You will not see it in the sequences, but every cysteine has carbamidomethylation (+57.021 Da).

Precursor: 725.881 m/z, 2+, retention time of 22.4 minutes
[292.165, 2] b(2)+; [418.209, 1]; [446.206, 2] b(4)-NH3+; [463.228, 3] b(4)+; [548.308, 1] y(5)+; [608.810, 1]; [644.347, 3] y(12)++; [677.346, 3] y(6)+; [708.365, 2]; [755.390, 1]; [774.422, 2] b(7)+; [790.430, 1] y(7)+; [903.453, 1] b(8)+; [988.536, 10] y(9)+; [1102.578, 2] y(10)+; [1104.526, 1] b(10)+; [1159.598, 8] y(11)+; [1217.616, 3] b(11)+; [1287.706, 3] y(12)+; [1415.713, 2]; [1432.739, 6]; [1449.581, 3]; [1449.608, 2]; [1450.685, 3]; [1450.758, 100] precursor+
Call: YKGNPTIESNISK [high]
Formula: C63H103N17O22 | Calculated monoisotopic mass: 1449.7464 Da | Intensity explained: 87% | Bond coverage: 9 of 12 | Protein match: DUF4252 domain-containing protein (D1632_18020, A0A3M7L650) | Residues: 404-416 | Organism: Chryseobacterium nematophagum | Order not fixed by the main ion series: P5-T6, S9-N10, S12-K13

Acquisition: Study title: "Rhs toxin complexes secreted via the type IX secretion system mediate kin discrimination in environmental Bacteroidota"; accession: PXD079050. Biological source: Chryseobacterium nematophagum. Sample conditions: material: culture supernatant (secreted proteins); genotype: wild type; time: overnight culture; extract: TCA precipitation. enzyme=trypsin. Instrument for these spectra: timsTOF HT.